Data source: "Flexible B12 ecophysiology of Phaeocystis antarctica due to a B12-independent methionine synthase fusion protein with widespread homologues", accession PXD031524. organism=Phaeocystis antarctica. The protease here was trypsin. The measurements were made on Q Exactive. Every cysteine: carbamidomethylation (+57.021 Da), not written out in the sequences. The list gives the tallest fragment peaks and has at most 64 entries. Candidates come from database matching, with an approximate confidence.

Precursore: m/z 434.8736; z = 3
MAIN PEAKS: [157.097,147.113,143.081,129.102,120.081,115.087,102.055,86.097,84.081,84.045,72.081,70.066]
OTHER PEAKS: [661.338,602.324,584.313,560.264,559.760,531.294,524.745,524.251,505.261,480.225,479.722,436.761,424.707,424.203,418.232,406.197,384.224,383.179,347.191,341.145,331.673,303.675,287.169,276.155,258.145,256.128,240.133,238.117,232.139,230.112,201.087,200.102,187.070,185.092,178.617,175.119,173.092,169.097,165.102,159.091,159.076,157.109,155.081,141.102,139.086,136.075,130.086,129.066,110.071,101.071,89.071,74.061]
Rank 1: SPAAEGEGWRDK
Certainty: 40%
Other contenders: none
Observed mass: 1301.599 Da
Annotated peaks:
imm. P	70.07
y1++	74.06
imm. E-H2O	84.05
imm. K-NH3	84.08
imm. E	102.06
y1-H2O	129.10
y1-NH3	130.09
y1	147.11
a2	157.10
imm. W	159.09
b2	185.09
b3-H2O	238.12
int. PAA	240.13
b3	256.13
y7++	424.20
y7++ M+1	424.71
y8-H2O++	479.72
y8-H2O++ M+1	480.23
y9++	524.25
y10++	559.76
y5	661.34